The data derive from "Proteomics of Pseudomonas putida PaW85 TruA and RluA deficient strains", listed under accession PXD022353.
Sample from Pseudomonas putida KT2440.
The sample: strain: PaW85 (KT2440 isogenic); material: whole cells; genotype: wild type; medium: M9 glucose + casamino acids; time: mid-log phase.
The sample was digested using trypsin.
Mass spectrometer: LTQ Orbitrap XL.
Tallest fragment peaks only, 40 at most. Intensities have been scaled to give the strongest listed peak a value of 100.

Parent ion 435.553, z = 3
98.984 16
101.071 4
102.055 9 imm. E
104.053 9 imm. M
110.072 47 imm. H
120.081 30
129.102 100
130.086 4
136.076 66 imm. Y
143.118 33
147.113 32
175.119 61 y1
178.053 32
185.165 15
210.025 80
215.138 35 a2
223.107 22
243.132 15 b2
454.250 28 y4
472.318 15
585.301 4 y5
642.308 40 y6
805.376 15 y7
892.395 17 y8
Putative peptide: LEGLSYGMAAHR (confident)
Elemental formula: C56H89N17O17S
Calculated mass: 1303.6343 Da
Explained intensity: 48%
Bond coverage: 7 of 11
Protein's organism: Pseudomonas putida
Neutral mass: 1303.637 Da
Stretches of unproven order: L1-E2, G3-L4, A9-H11